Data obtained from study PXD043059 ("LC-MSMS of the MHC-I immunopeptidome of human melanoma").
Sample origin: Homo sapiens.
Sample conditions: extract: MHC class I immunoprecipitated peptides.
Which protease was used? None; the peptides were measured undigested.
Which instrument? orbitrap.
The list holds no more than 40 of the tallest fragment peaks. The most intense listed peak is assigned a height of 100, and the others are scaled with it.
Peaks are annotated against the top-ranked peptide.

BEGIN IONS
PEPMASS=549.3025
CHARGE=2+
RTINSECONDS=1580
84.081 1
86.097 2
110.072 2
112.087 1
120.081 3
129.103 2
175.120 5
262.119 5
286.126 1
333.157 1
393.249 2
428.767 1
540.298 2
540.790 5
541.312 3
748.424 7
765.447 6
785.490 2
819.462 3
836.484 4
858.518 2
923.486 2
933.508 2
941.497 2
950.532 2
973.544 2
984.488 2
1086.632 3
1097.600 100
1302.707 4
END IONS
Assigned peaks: 175.120 (y1) | 765.447 (y6) | 836.484 (y7) | 950.532 (y8) | 262.119 (b2) | 333.157 (b3) | 923.486 (b8) | 748.424 (y6-17) | 819.462 (y7-17) | 933.508 (y8-17) | 540.298 (prec-18^2+) | 540.790 (prec-17^2+) | 1097.600 (prec) | 86.097 (imm L/I) | 110.072 (imm H) | 112.087 (imm R-17) | 120.081 (imm F)
First choice: FNAPSHIRR (99%)
Modifications: none
Molecular formula: C48H76N18O12
Explained intensity: 85%
Cleavages seen: 4 of 8
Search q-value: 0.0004
Protein: Large ribosomal subunit protein uL24 (RPL26, P61254)
Location: 19-27
Neutral mass: 1096.590 Da
Residues whose order the peaks leave open: P4-R8